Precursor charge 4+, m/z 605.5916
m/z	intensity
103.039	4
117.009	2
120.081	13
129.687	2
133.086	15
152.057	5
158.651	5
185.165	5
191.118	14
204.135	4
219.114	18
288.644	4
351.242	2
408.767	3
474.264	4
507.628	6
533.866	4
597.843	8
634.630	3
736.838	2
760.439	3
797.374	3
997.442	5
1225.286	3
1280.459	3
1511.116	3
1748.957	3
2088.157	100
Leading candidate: AFLPGSLVDVRPVRDTLHLEGK (prob. 60%); else another sequence or form (prob. 40%)
Matched peaks: y19 = 2088.157, b2 = 219.114, a2 = 191.118, Imm-F = 120.081, y12^3 = 474.264, y2 = 204.135, y13^2 = 760.439

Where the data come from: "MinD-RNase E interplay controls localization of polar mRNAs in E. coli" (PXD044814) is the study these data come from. Taxon: Escherichia coli. Recorded for this sample: strain: chi1488 (minicell-producing); material: minicells (cell poles); extract: anti-GFP pull-down of MS2-GFP-bound RNA, on-bead tryptic digest. The enzyme used for digestion was trypsin. Spectrometer: Q Exactive Plus. Fragment m/z values are singly charged equivalents where a charge could be assigned, and as recorded otherwise.